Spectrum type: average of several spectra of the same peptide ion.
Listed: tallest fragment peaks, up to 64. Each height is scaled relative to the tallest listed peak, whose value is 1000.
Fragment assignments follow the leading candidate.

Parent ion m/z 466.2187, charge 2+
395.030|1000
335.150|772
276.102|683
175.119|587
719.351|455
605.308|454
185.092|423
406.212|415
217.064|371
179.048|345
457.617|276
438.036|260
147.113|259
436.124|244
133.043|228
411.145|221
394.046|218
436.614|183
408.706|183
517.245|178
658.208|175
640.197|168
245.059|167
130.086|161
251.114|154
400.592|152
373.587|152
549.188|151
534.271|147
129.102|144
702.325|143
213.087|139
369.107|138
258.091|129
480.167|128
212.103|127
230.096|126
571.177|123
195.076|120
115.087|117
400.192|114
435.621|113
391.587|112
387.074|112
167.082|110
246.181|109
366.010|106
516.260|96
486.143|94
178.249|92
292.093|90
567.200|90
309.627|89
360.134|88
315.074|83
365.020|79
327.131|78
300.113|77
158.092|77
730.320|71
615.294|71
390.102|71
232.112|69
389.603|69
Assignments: [(147.113, "y(1) +K"), (246.181, "y(2) +V"), (406.212, "y(3) +C[+57.0215]"), (534.271, "y(4) +Q"), (605.308, "y(5) +A"), (719.351, "y(6) +N"), (408.706, "y(7)++ +P"), (213.087, "b(2) +DP"), (327.131, "b(3) +N"), (129.102, "y(1)-H2O"), (130.086, "y(1)-NH3"), (516.260, "y(4)-H2O"), (517.245, "y(4)-NH3"), (702.325, "y(6)-NH3"), (400.192, "y(7)-NH3++"), (195.076, "b(2)-H2O"), (185.092, "a(2)"), (360.134, "internal AQC[+57.0215]"), (133.043, "imm(C(cam))")]
Peptide call: DPNAQC[+57.0215]VK
P(correct): 0.99
Runners-up: nothing close
Elemental formula: C37H62N12O14S | Theoretical neutral mass: 930.4229 Da | Order not shown by the fragments: none

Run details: Species: Homo sapiens. The technique used to fragment the peptides was HCD.